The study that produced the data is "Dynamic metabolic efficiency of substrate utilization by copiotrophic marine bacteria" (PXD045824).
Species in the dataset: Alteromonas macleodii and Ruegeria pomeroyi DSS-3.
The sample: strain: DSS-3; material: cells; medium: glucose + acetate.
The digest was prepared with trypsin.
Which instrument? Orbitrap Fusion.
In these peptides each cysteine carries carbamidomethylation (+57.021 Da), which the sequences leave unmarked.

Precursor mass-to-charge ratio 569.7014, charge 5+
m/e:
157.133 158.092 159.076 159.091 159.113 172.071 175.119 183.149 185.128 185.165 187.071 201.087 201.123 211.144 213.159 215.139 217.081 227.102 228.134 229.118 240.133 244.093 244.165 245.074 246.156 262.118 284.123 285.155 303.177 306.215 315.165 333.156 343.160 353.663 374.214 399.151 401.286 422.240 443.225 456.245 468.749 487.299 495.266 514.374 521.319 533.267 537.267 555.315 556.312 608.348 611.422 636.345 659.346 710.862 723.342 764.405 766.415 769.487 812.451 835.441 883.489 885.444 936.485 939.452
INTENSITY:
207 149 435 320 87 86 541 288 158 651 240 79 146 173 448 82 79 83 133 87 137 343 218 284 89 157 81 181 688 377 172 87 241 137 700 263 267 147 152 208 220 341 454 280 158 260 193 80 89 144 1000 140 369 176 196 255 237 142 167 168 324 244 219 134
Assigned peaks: 185.165 a2; 175.119 y1; 213.159 b2; 883.489 b9; 533.267 y9++; 764.405 y6; 468.749 y8++; 936.485 y8; 285.155 int(LGN); 710.862 y13++; 315.165 int(KAD); 835.441 y7; 812.451 b8; 521.319 y4; 158.092 y1-NH3; 636.345 y5; 246.156 y2
Sequences that fit:
* LVVKADDAAIDEALGNLAETAQDFKAR (0.99)
Modifications: none
Chemical formula: C123H202N34O43
Calculated mass: 2843.4665 Da
Share of listed intensity explained: 28%
Bond coverage: 12 of 26
Protein's organism: Ruegeria pomeroyi
Measured neutral mass: 2843.471 Da
Residues whose order the peaks leave open: L1-V2, V3-A8, I10-L14, G15-A18, F24-K25